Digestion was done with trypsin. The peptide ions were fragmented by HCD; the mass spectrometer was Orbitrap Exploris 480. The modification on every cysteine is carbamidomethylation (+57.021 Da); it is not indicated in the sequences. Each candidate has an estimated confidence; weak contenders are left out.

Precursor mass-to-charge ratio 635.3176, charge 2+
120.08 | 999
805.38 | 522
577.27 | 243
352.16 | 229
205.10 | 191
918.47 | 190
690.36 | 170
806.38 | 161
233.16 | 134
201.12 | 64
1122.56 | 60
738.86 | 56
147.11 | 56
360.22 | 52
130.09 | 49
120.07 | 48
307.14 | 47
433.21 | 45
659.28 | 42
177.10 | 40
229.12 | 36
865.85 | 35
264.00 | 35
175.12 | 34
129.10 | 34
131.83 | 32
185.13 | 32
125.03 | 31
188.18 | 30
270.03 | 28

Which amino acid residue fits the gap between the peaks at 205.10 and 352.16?
Subtraction gives 147.06, which matches the residue mass of phenylalanine (F) (147.07).

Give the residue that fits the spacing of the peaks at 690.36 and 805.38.
With a residue mass of 115.03, aspartate (D) matches the gap of 115.02.

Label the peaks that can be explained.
[(147.11, "y1"), (360.22, "y3"), (577.27, "y5"), (690.36, "y6"), (805.38, "y7"), (918.47, "y8"), (1122.56, "y10"), (205.10, "b2"), (352.16, "b3"), (129.10, "y1-H2O"), (130.09, "y1-NH3"), (177.10, "a2"), (201.12, "internal ID-CO"), (229.12, "internal ID"), (433.21, "internal GFID"), (120.08, "immonium F")]

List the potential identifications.
1. FGFIDIGCNVK [very strong]